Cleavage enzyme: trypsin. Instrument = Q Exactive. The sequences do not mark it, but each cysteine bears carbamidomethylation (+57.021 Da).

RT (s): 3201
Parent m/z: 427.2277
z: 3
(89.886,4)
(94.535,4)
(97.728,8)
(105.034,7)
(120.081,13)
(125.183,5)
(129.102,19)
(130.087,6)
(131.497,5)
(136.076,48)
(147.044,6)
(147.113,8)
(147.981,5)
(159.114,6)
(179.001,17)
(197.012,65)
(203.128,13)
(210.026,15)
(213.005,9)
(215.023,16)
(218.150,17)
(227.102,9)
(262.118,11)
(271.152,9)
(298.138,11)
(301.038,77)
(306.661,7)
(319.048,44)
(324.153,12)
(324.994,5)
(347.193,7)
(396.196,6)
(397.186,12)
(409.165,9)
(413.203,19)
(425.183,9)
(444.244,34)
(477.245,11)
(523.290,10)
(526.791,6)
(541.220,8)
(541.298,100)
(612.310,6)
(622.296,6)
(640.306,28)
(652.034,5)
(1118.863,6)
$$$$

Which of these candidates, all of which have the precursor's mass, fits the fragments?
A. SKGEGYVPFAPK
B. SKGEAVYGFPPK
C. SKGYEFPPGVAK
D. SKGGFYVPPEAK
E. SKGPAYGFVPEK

Option D: SKGGFYVPPEAK. b and y ions with a match: 1 for A, 1 for B, 3 for C, 8 for D and 1 for E.

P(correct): 99%
Peak identities:
120.081 → imm(F)
129.102 → y1-H2O+
130.087 → y1-NH3+
136.076 → imm(Y)
147.113 → y1+
218.150 → y2+
262.118 → internal GGF
271.152 → y5++
298.138 → internal PEA
324.153 → internal PPE
347.193 → y3+
425.183 → internal GGFY
444.244 → y4+
477.245 → b5+
523.290 → y5-H2O+
541.298 → y5+
612.310 → a6+
622.296 → b6-H2O+
640.306 → b6+